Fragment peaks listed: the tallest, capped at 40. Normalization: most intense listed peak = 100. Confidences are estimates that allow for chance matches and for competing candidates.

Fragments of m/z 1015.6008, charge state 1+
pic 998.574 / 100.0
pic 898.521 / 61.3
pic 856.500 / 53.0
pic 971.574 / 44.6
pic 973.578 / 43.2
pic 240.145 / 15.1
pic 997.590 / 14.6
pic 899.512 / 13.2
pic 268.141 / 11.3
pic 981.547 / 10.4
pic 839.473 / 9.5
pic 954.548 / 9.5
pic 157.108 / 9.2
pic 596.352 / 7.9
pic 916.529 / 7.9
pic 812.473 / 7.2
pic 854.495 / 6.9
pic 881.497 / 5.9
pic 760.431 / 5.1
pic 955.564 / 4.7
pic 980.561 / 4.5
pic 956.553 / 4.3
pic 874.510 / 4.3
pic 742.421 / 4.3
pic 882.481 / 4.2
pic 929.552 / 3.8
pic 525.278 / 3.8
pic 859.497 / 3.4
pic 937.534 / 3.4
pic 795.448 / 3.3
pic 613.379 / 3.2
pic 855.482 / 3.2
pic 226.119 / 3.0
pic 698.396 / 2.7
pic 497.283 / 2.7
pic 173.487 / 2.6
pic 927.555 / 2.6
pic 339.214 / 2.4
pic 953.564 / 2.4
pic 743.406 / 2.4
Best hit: RQVTGVTRV (0.90)
Matched intensity: 38%; Bonds covered: 3 of 8; From protein: Nascent polypeptide-associated complex subunit alpha (NACA, Q13765); Location: 86-94; Organism: Homo sapiens
Labelled peaks: precursor-NH3 (998.57), b8 (898.52), precursor-H2O (997.59), b8-NH3 (881.50), b7 (742.42), b5-NH3 (525.28), y8 (859.50)

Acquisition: Organism(s): Homo sapiens. Experimental condition: run type: fraction series; strain: SK-N-MC expressing HLA-A*02:01; material: cells; health: Ewing sarcoma; treatment: untreated; extract: HLA class I peptides (bb7.2 immunoprecipitation); fraction: 1. Protease: none. Spectrometer: Orbitrap Fusion.